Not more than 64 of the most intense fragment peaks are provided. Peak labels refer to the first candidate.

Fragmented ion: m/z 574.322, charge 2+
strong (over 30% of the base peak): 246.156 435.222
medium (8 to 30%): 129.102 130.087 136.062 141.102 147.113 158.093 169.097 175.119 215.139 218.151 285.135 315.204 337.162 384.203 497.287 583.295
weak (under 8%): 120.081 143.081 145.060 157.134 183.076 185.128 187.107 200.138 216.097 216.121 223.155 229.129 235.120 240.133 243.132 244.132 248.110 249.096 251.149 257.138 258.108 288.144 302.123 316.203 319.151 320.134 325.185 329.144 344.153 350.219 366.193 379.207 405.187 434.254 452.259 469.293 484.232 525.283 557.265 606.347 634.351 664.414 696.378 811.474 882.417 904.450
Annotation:
  147.113 y1 +K
  218.151 y2 +A
  315.204 y3 +P
  452.259 y4 +H
  664.414 y6 +VI
  811.474 y7 +F
  337.162 b3 +AQH
  484.232 b4 +F
  583.295 b5 +V
  696.378 b6 +I
  129.102 y1-H2O
  130.087 y1-NH3
  200.138 y2-H2O
  434.254 y4-H2O
  183.076 b2-NH3
  319.151 b3-H2O
  320.134 b3-NH3
  350.219 VIH internal
  384.203 HFV internal
  497.287 HFVI internal
  120.081 immonium F
Plausible peptides:
  AQHFVIHPAK 0.99
PTMs: none
Bonds covered: 7 of 9
Protein match: Dipeptidase (PMI0803, B4ET72)
Species: Proteus mirabilis
Measured neutral mass: 1146.629 Da
Order not shown by the fragments: A1-H3

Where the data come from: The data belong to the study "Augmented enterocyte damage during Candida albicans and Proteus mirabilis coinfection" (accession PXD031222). Organisms in this study: Candida albicans and Proteus mirabilis HI4320. Conditions of this sample: strain: HI4320; medium: KBM cell culture medium; treatment: none (unconditioned medium); time: 5 h. The peptides come from proteins digested with trypsin. These spectra were measured on Q Exactive HF.